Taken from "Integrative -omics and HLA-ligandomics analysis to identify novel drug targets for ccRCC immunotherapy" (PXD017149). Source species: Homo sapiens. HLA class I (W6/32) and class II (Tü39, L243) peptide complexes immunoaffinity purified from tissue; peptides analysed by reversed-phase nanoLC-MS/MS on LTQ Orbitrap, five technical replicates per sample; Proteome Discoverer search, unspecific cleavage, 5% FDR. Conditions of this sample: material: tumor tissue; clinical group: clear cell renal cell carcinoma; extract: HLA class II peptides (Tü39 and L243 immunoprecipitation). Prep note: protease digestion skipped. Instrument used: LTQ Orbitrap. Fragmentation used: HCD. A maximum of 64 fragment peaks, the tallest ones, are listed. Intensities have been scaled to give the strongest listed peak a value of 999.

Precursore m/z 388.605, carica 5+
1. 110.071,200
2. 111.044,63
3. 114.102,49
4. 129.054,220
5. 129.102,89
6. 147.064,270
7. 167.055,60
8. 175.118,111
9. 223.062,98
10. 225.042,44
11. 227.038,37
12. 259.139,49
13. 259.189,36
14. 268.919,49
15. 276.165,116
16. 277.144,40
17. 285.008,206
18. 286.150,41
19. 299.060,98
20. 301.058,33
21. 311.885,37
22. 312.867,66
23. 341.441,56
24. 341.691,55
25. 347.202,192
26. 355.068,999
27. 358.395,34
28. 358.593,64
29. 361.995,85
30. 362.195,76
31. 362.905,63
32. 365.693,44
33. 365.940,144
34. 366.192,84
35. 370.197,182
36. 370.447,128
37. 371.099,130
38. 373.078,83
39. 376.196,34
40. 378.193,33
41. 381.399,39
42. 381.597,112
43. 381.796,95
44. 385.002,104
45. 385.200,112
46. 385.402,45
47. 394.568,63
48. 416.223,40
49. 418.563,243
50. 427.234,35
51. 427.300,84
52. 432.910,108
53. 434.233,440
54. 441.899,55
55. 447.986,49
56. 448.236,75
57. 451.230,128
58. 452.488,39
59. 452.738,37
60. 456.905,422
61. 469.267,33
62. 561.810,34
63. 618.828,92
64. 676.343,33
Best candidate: DGRRTLRVQGNDHSATR
Certainty: strong
Modifications: none | Calculated monoisotopic mass: 1937.9892 Da | Explained intensity: 33% | Bonds covered: 6 of 16 | Species: Homo sapiens | Stretches of unproven order: D1-N11
Identified fragments: 175.118: y1 +R | 276.165: y2 +T | 347.202: y3 +A | 434.233: y4 +S | 286.150: y5^2+ +H | 418.563: b11^3+ | 456.905: b12^3+ +D | 259.139: y2-NH3 | 416.223: y4-H2O | 277.144: y5-H2O^2+ | 469.267: b8-NH3^2+ | 561.810: b10-NH3^2+ | 618.828: b11-NH3^2+ | 676.343: b12-NH3^2+ | 385.002: precursor-H2O^5+ | 385.200: precursor-NH3^5+ | 110.071: imm. H | 385.402: precursor-NH3^5+ M+1